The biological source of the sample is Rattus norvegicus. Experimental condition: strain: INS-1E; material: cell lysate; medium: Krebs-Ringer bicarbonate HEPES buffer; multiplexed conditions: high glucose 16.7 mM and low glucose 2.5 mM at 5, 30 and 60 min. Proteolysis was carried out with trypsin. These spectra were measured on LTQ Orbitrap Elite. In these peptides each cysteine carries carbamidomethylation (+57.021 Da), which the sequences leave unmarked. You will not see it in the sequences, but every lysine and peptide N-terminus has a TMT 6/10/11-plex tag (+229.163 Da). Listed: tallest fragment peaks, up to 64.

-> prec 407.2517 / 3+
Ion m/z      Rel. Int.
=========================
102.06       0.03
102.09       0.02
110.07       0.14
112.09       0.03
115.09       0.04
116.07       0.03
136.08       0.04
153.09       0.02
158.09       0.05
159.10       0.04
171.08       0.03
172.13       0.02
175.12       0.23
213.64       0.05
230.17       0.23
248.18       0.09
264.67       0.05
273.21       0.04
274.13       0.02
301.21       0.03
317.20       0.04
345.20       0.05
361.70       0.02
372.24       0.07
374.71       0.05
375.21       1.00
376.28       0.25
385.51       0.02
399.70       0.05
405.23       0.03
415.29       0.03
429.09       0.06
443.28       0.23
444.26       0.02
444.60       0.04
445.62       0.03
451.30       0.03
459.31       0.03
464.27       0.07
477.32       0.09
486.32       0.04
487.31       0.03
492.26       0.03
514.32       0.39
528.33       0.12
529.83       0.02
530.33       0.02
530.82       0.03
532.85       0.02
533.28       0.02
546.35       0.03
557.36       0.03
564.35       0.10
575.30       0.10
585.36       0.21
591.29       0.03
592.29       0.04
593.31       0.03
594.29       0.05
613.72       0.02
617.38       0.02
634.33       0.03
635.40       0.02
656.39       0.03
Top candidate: AAAAAASTK
Conf.: 99%
Other candidates: none
Monoisotopic mass: 1218.7338 Da | Explained intensity: 38% | Bond coverage: 8 of 8 | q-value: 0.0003 | Neutral mass: 1218.733 Da | Order not shown by the fragments: none
Peak annotations: 230.17 cleaved tag; 273.21 a1; 301.21 b1; 372.24 b2; 376.28 y1; 415.29 a3; 443.28 b3; 459.31 y2-H2O; 477.32 y2; 486.32 a4; 514.32 b4; 546.35 y3-H2O; 557.36 a5; 564.35 y3; 585.36 b5; 617.38 y4-H2O; 635.40 y4; 656.39 b6